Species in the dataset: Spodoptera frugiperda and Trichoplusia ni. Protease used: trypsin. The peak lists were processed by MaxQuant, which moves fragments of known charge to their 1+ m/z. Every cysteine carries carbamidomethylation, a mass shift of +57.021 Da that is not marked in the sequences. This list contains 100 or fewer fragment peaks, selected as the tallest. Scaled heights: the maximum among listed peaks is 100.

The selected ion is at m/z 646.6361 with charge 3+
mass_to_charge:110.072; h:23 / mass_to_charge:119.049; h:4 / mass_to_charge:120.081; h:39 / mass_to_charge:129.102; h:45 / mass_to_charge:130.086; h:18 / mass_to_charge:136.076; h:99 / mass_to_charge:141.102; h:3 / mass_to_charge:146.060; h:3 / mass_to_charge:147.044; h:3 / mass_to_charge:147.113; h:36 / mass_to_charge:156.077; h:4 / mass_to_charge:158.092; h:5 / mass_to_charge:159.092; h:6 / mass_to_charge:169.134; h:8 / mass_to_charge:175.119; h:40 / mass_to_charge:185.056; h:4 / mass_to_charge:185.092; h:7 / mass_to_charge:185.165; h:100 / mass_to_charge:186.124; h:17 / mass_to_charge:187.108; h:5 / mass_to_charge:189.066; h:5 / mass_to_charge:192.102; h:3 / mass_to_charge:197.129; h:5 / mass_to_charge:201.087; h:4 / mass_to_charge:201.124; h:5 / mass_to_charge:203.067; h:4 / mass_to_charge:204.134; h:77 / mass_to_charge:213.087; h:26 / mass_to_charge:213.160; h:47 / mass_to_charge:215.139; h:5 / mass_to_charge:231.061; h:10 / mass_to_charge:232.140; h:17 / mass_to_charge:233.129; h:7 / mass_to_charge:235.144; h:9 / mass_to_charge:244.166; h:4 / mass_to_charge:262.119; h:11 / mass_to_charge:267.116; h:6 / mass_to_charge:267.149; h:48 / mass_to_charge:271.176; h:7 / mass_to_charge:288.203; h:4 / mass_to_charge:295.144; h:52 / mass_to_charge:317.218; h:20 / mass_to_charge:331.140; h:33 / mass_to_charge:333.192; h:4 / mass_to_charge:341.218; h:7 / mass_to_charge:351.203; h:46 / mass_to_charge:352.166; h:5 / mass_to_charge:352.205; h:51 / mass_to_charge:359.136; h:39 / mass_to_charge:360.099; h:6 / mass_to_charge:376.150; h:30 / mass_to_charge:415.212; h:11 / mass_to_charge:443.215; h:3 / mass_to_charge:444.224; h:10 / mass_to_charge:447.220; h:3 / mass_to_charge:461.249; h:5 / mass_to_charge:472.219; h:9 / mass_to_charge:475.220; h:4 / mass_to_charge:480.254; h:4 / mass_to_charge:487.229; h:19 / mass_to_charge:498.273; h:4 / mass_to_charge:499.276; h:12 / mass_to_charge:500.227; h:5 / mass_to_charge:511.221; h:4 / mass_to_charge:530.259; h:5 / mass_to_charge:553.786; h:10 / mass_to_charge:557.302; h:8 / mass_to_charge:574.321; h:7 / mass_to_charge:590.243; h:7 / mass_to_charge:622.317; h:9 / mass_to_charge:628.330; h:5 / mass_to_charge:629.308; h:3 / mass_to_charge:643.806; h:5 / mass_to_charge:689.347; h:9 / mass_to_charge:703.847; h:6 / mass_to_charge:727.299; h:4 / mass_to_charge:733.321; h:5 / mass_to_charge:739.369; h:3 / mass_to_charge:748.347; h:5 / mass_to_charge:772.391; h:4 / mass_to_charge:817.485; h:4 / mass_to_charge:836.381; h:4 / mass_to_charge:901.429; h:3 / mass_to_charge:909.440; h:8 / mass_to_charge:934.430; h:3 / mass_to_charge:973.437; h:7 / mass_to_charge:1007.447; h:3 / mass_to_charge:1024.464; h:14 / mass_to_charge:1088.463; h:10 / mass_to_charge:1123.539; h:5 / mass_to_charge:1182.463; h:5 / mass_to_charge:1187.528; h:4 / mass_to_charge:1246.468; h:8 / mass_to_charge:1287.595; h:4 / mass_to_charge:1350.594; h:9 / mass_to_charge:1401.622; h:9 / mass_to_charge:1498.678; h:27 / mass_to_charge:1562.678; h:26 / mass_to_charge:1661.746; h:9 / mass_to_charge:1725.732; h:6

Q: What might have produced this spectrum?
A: {"IVYPDYVDHM(+15.99)DQELGK": "99%"}

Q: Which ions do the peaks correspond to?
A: {"imm H": 110.072, "y1-H2O": 129.102, "y1-NH3": 130.086, "imm Y": 136.076, "y1": 147.113, "a2": 185.165, "y2-H2O": 186.124, "y2-NH3": 187.108, "y2": 204.134, "b2": 213.160, "y3": 317.218, "int(YPD)": 376.150, "int(VYPD)": 475.220, "y8 2+": 487.229, "y5": 574.321, "int(PDYVD)": 590.243, "y6": 689.347, "y12 2+": 733.321, "y7": 836.381, "y8-CH4SO": 909.440, "y8": 973.437, "y9-CH4SO": 1024.464, "y9": 1088.463, "y10-CH4SO": 1123.539, "y10": 1187.528, "y11": 1350.594, "y12-CH4SO": 1401.622, "y13-CH4SO": 1498.678, "y13": 1562.678, "y14-CH4SO": 1661.746, "y14": 1725.732}

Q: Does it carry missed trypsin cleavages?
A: No, none.

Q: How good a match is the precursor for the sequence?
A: With a calculated m/z of 646.6365, the error comes to -0.6 ppm.